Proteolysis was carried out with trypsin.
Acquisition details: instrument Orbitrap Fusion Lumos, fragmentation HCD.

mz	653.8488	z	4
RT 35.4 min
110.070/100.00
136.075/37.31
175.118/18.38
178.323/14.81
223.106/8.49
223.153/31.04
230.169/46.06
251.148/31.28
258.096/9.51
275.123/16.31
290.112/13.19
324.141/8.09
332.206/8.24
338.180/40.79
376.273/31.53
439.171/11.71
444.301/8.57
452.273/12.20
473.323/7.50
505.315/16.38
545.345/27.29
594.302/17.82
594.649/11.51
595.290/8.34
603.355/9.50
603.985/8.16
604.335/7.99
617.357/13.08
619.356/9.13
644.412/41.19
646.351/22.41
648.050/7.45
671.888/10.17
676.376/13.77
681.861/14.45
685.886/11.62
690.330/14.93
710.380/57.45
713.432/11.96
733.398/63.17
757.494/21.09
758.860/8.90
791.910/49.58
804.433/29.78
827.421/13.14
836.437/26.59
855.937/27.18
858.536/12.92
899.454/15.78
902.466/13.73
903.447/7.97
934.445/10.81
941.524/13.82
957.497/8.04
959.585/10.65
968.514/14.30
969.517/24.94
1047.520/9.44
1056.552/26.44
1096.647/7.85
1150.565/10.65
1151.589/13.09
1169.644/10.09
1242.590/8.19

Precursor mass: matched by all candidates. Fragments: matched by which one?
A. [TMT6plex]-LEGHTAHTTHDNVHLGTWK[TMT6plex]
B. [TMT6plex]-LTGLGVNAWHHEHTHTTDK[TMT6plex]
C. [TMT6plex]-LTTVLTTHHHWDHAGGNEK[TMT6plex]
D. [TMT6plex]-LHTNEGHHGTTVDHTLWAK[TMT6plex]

Best fit: C
Matched fragment ions of the b and y series: 2 for A, 3 for B, 19 for C and 1 for D.

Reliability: 0.99
Fragment assignments: 376.273 y1 | 505.315 y2 | 619.356 y3 | 676.376 y4 | 733.398 y5 | 804.433 y6 | 1242.590 y9 | 690.330 y10²⁺ | 758.860 y11²⁺ | 444.301 b2 | 545.345 b3 | 644.412 b4 | 757.494 b5 | 858.536 b6 | 959.585 b7 | 1096.647 b8 | 617.357 b9²⁺ | 685.886 b10²⁺ | 836.437 b12²⁺ | 439.171 int HWD | 110.070 immonium H | 230.169 tag ion